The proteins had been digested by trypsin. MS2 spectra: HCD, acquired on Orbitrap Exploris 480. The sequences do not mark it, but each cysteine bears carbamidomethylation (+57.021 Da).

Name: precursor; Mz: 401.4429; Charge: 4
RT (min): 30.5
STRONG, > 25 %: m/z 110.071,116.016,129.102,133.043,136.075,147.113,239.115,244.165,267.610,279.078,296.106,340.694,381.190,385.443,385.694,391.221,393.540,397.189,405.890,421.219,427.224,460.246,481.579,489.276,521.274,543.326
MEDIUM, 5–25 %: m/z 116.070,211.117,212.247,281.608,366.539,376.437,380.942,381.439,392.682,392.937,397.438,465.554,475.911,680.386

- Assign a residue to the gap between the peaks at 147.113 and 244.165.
  Delta = 97.052; match: proline (P) (residue mass 97.053).

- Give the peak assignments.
  110.071 = immonium H; 129.102 = y1-H2O; 133.043 = a1; 136.075 = immonium Y; 147.113 = y1; 211.117 = int(TH-CO); 239.115 = int(TH); 244.165 = y2; 281.608 = b4++; 296.106 = a2; 340.694 = y6++; 385.443 = p-CH4SO++++; 385.694 = p-CH4SO++++ isotope; 391.221 = y7++; 393.540 = y10+++; 397.189 = p-NH3++++; 397.438 = p-NH3++++ isotope; 427.224 = y11+++; 481.579 = y12+++; 521.274 = y9++; 543.326 = y5; 680.386 = y6

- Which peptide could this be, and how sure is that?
  CYTHM[+15.9949]ITHGNKPK
Confidence: 0.99

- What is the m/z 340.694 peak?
  The ion observed at m/z 340.694 is y6++. It represents the last 6 residues (HGNKPK), charge 2+.

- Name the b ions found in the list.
  b4.